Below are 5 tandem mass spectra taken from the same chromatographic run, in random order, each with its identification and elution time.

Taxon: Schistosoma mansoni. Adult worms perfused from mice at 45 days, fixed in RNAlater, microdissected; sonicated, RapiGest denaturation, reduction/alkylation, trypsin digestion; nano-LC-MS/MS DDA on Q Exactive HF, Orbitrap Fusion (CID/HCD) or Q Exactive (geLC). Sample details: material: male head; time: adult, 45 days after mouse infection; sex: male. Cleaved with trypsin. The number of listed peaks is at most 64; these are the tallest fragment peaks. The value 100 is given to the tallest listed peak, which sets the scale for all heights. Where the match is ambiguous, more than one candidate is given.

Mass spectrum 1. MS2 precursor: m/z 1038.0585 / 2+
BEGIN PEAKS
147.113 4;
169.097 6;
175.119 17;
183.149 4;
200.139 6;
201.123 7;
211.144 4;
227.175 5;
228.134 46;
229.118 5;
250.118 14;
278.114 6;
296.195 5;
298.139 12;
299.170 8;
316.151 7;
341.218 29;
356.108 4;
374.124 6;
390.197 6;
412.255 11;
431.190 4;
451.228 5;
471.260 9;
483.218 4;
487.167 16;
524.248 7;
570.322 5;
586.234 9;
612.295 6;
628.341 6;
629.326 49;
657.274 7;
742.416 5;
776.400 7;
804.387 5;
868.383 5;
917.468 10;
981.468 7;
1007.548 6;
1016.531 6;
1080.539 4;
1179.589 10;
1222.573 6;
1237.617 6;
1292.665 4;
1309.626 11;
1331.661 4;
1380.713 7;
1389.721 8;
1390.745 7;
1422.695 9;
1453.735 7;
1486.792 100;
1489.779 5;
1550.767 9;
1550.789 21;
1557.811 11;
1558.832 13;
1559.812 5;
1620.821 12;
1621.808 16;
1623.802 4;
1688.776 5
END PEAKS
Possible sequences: {"INLIAPPLYVLTTQTM(ox)DR": "almost certain, 99%"}
Ion assignments:
| m/z | ion |
|---|---|
| 175.12 | y1 |
| 868.38 | y7 |
| 981.47 | y8 |
| 1080.54 | y9 |
| 1453.74 | y12 |
| 1550.79 | y13 |
| 228.13 | b2 |
| 341.22 | b3 |
| 804.39 | y7-CH4SO |
| 917.47 | y8-CH4SO |
| 1016.53 | y9-CH4SO |
| 1486.79 | y13-CH4SO |
| 200.14 | a2 |
| 412.26 | internal NLIA |
| 471.26 | internal PPLY |
tR = 175.2 min

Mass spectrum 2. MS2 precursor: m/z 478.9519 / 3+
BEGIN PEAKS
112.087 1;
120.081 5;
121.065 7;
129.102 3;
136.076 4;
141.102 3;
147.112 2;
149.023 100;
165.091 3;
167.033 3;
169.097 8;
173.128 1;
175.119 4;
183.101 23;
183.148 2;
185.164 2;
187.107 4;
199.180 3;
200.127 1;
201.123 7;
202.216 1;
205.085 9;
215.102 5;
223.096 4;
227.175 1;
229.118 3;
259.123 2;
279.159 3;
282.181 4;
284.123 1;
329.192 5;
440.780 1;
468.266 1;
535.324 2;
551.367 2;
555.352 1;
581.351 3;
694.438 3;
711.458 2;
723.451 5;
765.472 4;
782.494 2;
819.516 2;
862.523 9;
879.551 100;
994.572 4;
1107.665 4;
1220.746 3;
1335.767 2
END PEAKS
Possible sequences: {"VDILDPALLRPGR": "almost certain, 99%"}
Ion assignments:
| m/z | ion |
|---|---|
| 175.12 | y1 |
| 329.19 | y3 |
| 711.46 | y6 |
| 782.49 | y7 |
| 879.55 | y8 |
| 994.57 | y9 |
| 1107.67 | y10 |
| 1220.75 | y11 |
| 1335.77 | y12 |
| 215.10 | b2 |
| 468.27 | y4-NH3 |
| 581.35 | y5-NH3 |
| 694.44 | y6-NH3 |
| 765.47 | y7-NH3 |
| 862.52 | y8-NH3 |
| 187.11 | a2 |
| 141.10 | internal PA-CO |
| 169.10 | internal PA |
| 199.18 | internal IL-CO |
| 201.12 | internal DI-CO |
| 227.18 | internal IL |
| 229.12 | internal DI |
| 282.18 | internal PAL |
| 284.12 | internal DPA |
| 551.37 | internal PALLR |
| 112.09 | Imm-R-NH3 |
tR = 117.7 min

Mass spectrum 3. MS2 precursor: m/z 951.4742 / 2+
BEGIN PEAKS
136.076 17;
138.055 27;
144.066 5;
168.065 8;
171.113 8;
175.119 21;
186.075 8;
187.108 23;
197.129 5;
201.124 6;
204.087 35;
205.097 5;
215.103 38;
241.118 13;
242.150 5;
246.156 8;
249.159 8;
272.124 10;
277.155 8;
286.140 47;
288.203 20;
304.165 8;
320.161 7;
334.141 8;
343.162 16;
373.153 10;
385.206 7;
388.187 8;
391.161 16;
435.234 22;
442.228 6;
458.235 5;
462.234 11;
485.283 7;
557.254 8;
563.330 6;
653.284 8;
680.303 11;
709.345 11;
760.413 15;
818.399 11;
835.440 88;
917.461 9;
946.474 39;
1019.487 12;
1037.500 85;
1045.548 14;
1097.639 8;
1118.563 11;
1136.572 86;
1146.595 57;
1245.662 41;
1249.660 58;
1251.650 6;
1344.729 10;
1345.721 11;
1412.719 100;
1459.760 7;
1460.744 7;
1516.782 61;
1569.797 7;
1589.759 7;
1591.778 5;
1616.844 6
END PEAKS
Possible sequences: {"GEFGVYLVSDGTNKPYR": "almost certain, 99%"}
Ion assignments:
| m/z | ion |
|---|---|
| 175.12 | y1 |
| 435.23 | y3 |
| 563.33 | y4 |
| 835.44 | y7 |
| 1037.50 | y9 |
| 1136.57 | y10 |
| 1249.66 | y11 |
| 1412.72 | y12 |
| 334.14 | b3 |
| 391.16 | b4 |
| 760.41 | y6-H2O |
| 1019.49 | y9-H2O |
| 1118.56 | y10-H2O |
| 373.15 | b4-H2O |
| 187.11 | internal VS |
| 205.10 | internal FG |
| 249.16 | internal YL-CO |
| 277.16 | internal YL |
| 304.17 | internal FGV |
| 320.16 | internal GVY |
| 136.08 | Imm-Y |
Likely interfering peptide: DVAVGDVVTVGEC(cam)RPLSK/2 at m/z 950.99, with b2 215.10, b3 286.14, b4 385.21, b5 442.23, b6 557.25, y8 946.47, y9 1045.55, y10 1146.60, y11 1245.66, y12 1344.73, y13 1459.76, y14 1516.78
tR = 97.6 min

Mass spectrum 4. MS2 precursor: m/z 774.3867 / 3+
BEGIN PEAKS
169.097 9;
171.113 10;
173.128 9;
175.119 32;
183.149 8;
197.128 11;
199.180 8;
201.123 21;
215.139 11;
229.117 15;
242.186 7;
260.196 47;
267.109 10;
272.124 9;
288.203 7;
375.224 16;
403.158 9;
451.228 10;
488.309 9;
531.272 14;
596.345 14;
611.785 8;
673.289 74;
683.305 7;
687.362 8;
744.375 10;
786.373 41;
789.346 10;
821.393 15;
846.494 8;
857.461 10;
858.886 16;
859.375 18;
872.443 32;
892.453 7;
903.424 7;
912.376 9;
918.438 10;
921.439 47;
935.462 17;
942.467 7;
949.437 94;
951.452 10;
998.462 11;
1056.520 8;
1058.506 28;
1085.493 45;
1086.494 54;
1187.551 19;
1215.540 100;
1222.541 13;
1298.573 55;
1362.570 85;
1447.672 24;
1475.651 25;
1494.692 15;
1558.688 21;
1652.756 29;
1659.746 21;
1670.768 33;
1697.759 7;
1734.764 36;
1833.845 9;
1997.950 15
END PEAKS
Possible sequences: {"TREGNDLYHEM(ox)ITTGVIDLK": "almost certain, 99%"}
Ion assignments:
| m/z | ion |
|---|---|
| 260.20 | y2 |
| 375.22 | y3 |
| 488.31 | y4 |
| 846.49 | y8 |
| 673.29 | b6 |
| 786.37 | b7 |
| 949.44 | b8 |
| 1086.49 | b9 |
| 1215.54 | b10 |
| 1362.57 | b11 |
| 1475.65 | b12 |
| 1734.76 | b15 |
| 1833.85 | b16 |
| 242.19 | y2-H2O |
| 1298.57 | b11-CH4SO |
| 1558.69 | b13-H2O |
| 1659.75 | b14-H2O |
| 1670.77 | b15-CH4SO |
| 858.89 | b15-H2O²⁺ |
| 859.38 | b15-NH3²⁺ |
| 1997.95 | b18-CH4SO |
| 921.44 | a8 |
| 1058.51 | a9 |
| 197.13 | internal IT-H2O |
| 201.12 | internal DL-CO |
| 215.14 | internal IT |
| 229.12 | internal DL |
| 267.11 | internal HE |
tR = 98.8 min

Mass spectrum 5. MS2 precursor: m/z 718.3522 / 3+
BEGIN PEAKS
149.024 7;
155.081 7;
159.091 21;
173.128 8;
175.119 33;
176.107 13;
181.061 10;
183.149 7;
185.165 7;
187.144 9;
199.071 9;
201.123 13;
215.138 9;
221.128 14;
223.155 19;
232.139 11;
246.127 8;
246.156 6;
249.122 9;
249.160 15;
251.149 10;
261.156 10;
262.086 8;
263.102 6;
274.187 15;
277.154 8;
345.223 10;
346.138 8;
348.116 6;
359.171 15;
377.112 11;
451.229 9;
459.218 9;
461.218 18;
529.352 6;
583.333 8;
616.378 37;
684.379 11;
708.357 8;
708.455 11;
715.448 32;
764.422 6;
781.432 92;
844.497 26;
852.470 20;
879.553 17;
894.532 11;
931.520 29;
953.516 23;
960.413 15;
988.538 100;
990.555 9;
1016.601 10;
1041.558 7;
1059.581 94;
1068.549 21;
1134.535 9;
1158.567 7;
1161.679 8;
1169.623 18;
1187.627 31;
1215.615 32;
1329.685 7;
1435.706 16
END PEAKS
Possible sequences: {"NM(ox)DYSVVIFDTAPTGHTLR": "almost certain, 99%"}
Ion assignments:
| m/z | ion |
|---|---|
| 175.12 | y1 |
| 583.33 | y5 |
| 684.38 | y6 |
| 781.43 | y7 |
| 852.47 | y8 |
| 953.52 | y9 |
| 1068.55 | y10 |
| 1215.62 | y11 |
| 262.09 | b2 |
| 377.11 | b3 |
tR = 119.1 min